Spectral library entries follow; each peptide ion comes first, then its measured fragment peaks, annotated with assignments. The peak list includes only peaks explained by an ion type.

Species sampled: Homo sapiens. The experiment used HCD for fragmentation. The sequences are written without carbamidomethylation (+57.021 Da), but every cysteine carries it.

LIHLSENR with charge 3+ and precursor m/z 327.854
110.072,0.232 H immonium;112.087,0.012 R-NH3 immonium;158.093,0.024 y1-NH3
173.129,0.012 int LS-CO;175.120,0.106 y1;199.181,0.092 a2
201.124,0.011 int LS;217.083,0.012 int SE;223.156,0.177 int IH-CO
251.151,0.833 int IH;272.136,0.095 y2-NH3;289.163,0.408 y2
320.172,0.016 int HLS-H2O;338.182,0.020 int HLS;346.225,0.093 b3-H2O
364.235,0.370 b3;369.189,0.079 y6-H2O++;378.194,0.350 y6++
400.195,0.056 y3-H2O;401.181,0.020 y3-NH3;418.205,0.169 y3
425.731,0.058 y7-H2O++;434.737,0.272 y7++;451.267,0.041 int IHLS
467.228,0.025 int HLSE;477.320,0.017 b4;487.227,0.068 y4-H2O
505.238,0.591 y4;546.341,0.011 b5-H2O;564.351,0.015 b5
600.312,0.113 y5-H2O;618.323,1.000 y5;755.382,0.036 y6
ID confidence: 99%

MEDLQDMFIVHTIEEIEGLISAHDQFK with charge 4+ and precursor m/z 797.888
101.071,0.173 Q immonium;102.055,0.200 E immonium;104.053,0.870 M immonium
110.072,0.168 H immonium;120.081,0.627 F immonium;129.102,0.130 y1-H2O
130.086,0.102 y1-NH3;147.113,0.195 y1;201.124,0.360 int IS
215.139,0.133 int TI;229.118,0.128 int DL;233.095,0.940 a2
242.150,0.097 int LQ;244.093,0.134 int QD;245.077,0.137 int ED
261.090,0.678 b2;300.155,0.114 int IEG;357.176,0.120 int DLQ
376.117,1.000 b3;394.143,0.106 int DMF;416.700,0.186 y7++
422.239,0.101 y3;461.205,0.139 a4;472.205,0.100 int DLQD
473.244,0.194 y8++;489.201,0.111 b4;537.267,0.150 y4
558.294,0.172 y10++;622.818,0.120 y11++;674.326,0.252 y5
679.358,0.100 y12++;745.363,0.262 y6;832.395,0.926 y7
858.098,0.115 y22+++;900.781,0.115 y23+++;915.465,0.123 y16++
945.479,0.597 y8;983.999,0.284 y17++;1024.524,0.088 y18-H2O++
1033.528,0.128 y18++;1090.072,0.096 y19++;1115.586,0.421 y10
1163.603,0.141 y20++;1244.624,0.289 y11;1286.637,0.156 y22++
ID confidence: 99%

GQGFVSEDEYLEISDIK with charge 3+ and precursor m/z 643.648
120.082,0.124 F immonium;129.103,0.094 y1-H2O;130.087,0.073 y1-NH3
136.077,0.881 Y immonium;147.114,0.174 y1;169.062,0.121 b2-NH3
177.103,0.067 int GF-CO;186.089,0.229 b2;189.088,0.048 int SE-CO
205.099,0.098 int GF;215.141,0.117 int LE-CO;217.084,0.094 int SE
243.110,0.127 b3;243.136,0.183 int LE;245.079,0.141 int ED
249.161,0.095 int YL-CO;260.199,0.448 y2;277.157,0.061 int YL
304.167,0.075 int GFV;316.153,0.108 int VSE;332.111,0.102 int SED
362.183,0.101 a4;375.228,0.137 y3;390.180,0.073 b4
408.142,0.047 int DEY;445.194,0.122 int EISD;461.153,0.074 int SEDE
461.254,0.081 a5;462.259,0.490 y4;472.223,0.056 b5-NH3
489.249,0.105 b5;575.344,0.635 y5;686.376,0.161 y6-H2O
704.388,1.000 y6;817.473,0.608 y7;931.390,0.127 b9-H2O
949.397,0.182 b9;980.539,0.269 y8;1094.447,0.088 b10-H2O
1112.452,0.106 b10;1224.610,0.076 y10;1440.690,0.072 y12
ID confidence: 99%